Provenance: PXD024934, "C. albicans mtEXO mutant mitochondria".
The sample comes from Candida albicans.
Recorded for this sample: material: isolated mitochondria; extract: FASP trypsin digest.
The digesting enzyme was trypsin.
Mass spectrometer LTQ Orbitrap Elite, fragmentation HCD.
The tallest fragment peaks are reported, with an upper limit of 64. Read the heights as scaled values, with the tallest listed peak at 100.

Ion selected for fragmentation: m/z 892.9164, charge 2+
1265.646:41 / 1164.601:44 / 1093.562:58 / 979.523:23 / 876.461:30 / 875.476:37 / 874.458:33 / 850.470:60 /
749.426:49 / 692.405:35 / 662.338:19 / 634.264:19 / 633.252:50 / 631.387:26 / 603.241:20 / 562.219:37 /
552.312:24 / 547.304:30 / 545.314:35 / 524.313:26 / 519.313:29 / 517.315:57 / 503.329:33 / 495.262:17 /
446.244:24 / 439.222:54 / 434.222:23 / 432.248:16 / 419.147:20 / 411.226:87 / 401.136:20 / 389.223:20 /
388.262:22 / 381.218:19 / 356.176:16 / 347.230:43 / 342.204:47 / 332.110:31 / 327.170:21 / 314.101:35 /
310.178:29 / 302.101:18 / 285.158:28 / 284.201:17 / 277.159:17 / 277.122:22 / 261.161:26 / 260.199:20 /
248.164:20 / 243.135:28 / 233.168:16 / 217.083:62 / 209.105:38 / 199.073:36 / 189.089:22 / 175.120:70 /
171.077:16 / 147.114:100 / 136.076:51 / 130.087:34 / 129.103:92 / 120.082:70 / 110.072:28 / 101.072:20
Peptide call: DTDSTTANETGPAITYK
ID confidence: 99%
Runners-up: none
Mods: none
Formula: C74H117N19O32
Bonds covered: 14 of 16
Protein match: PhoD-like phosphatase domain-containing protein (FOB64_006970, A0A8H6BTS5)
Protein positions: 86-102
Protein's organism: Candida albicans
Stretches of unproven order: D1-T2, P12-A13
What each peak is:
129.10	y1-H2O
130.09	y1-NH3
136.08	Imm-Y
147.11	y1
189.09	a2
199.07	b2-H2O
217.08	b2
310.18	y2
314.10	b3-H2O
327.17	internal-TGPA
332.11	b3
401.14	b4-H2O
411.23	y3
419.15	b4
524.31	y4
692.41	y6
749.43	y7
850.47	y8
979.52	y9
1093.56	y10
1164.60	y11
1265.65	y12